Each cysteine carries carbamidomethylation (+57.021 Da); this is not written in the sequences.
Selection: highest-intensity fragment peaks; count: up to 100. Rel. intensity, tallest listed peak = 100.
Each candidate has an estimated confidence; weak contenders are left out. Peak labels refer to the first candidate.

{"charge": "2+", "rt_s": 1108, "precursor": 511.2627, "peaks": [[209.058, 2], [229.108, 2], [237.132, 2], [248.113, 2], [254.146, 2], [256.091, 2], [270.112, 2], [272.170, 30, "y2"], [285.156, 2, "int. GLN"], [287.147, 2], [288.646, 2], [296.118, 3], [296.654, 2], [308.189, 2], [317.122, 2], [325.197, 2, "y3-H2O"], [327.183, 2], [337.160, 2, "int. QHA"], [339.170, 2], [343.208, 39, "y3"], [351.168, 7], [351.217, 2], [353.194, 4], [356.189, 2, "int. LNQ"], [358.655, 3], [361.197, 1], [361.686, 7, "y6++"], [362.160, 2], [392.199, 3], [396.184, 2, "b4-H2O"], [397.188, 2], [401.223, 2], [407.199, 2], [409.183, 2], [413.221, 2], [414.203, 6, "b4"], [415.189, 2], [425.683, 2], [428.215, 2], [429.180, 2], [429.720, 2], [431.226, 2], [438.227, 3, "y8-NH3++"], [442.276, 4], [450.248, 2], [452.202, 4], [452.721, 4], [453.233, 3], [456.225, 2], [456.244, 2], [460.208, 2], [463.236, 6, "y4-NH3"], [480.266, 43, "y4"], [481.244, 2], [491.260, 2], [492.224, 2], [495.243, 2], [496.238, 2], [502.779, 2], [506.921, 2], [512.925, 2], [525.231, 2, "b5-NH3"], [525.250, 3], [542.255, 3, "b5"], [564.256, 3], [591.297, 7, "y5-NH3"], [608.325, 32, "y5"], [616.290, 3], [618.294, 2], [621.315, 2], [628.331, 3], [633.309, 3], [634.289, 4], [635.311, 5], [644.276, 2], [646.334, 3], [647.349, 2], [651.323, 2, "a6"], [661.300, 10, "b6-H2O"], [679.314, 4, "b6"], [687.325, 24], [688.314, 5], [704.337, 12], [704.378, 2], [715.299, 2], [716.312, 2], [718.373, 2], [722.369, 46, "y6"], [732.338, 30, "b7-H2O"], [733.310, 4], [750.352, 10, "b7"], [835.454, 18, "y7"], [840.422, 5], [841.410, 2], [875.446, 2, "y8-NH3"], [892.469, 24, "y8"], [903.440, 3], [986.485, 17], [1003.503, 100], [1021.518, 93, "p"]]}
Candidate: EGLNQHAPR, 99%
Backbone bonds with an ion: 7 of 8
From protein: Catalase-peroxidase (katG, O31066)
Precursor neutral mass: 1020.511 Da
Cleavage: one end was not made by the enzyme

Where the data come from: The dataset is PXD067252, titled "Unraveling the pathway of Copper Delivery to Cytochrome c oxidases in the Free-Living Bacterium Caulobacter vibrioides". Organism of origin: Caulobacter vibrioides NA1000. Sample conditions: strain: NA1000; material: whole cells. For digestion, trypsin was used. Acquisition instrument: timsTOF Pro.